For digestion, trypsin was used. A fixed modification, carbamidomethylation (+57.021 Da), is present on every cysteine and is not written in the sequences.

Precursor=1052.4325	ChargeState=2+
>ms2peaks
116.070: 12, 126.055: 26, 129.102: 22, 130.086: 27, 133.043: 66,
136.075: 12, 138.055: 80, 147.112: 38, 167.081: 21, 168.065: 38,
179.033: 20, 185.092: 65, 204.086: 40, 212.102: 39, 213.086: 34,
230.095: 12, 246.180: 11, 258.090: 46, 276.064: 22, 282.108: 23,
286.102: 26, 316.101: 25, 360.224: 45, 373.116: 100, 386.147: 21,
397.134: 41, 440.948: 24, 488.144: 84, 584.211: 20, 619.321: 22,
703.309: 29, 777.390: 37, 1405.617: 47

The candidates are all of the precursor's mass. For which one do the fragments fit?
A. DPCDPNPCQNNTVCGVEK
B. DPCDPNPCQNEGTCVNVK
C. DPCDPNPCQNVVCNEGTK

DPCDPNPCQNEGTCVNVK (B). The number of matched b and y ions is 6 for A, 10 for B and 6 for C.

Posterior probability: 99%
Fragment matches: 147.112 y1 +K; 246.180 y2 +V; 360.224 y3 +N; 619.321 y5 +CV; 777.390 y7 +GT; 1405.617 y12; 703.309 y12^2; 213.086 b2 +DP; 373.116 b3 +C; 488.144 b4 +D; 129.102 y1-H2O; 130.086 y1-NH3; 185.092 a2; 212.102 int. PN; 230.095 int. PC-CO; 258.090 int. PC; 276.064 int. CD; 386.147 int. PCQ; 584.211 int. PCDPN; 133.043 immonium C(cam)